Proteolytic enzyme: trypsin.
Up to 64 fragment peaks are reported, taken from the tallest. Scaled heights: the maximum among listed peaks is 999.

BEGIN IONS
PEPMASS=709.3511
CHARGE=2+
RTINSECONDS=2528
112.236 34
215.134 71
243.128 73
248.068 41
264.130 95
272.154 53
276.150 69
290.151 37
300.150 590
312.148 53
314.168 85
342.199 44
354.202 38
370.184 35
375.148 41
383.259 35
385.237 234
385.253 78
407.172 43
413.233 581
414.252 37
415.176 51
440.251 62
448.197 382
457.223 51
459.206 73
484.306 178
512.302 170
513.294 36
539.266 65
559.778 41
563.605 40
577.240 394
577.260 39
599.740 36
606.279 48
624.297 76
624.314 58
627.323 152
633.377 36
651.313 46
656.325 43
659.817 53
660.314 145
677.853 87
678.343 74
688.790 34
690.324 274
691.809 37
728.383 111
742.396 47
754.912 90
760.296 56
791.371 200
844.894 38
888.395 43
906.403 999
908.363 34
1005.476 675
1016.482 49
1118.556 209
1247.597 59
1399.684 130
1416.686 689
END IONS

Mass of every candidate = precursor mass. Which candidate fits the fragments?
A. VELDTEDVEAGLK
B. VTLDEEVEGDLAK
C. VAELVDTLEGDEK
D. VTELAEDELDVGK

Which one? C, VAELVDTLEGDEK. Matched b and y ion counts: 3 for A, 1 for B, 17 for C and 1 for D.

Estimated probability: 0.99
Fragment matches: a3+ 272.154, y2+ 276.150, b3+ 300.150, int(AEL) 314.168, int(ELV) 342.199, b4+ 413.233, int(LEGD) 415.176, y4+ 448.197, int(ELVD) 457.223, int(DTLE) 459.206, a5+ 484.306, b5+ 512.302, y10++ 559.778, y5+ 577.240, y11++ 624.297, b6+ 627.323, y12-NH3++ 651.313, y12++ 659.817, y6+ 690.324, b7+ 728.383, y7+ 791.371, y8-H2O+ 888.395, y8+ 906.403, y9+ 1005.476, y10+ 1118.556, y11+ 1247.597